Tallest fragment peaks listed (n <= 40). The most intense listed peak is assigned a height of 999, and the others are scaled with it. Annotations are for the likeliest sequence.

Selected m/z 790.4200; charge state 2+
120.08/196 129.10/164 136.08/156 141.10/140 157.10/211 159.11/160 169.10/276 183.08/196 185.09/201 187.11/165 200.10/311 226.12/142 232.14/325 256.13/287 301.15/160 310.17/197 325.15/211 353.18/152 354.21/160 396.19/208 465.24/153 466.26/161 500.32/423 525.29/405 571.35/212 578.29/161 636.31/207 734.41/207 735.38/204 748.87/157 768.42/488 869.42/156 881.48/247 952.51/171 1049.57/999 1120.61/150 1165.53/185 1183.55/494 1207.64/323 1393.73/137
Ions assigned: 500.32 y4; 571.35 y5 +A; 734.41 y6 +Y; 881.48 y7 +F; 952.51 y8 +A; 1049.57 y9 +P; 525.29 y9++; 1120.61 y10 +A; 1207.64 y11 +S; 1393.73 y13 +SV; 187.11 b2 +SV; 129.10 y1-H2O; 169.10 b2-H2O; 256.13 b3-H2O; 159.11 a2; 226.12 PQ internal; 354.21 PQK internal; 120.08 imm. F; 136.08 imm. Y
Suggested sequence: SVSVSAPAFYAPQKK
Certainty: very likely, 90%
Molecular formula: C73H114N18O21; Calculated mass: 1578.8406 Da; Precursor error: -9.6 ppm; Bonds covered: 9 of 14; Protein match: Zyxin (ZYX, Q15942); Organism: Homo sapiens; Precursor neutral mass: 1578.825 Da; Order taken from the database: S1-V2, S3-V4, P12-K15

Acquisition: The sample material stems from Homo sapiens. Fragmentation mode: HCD.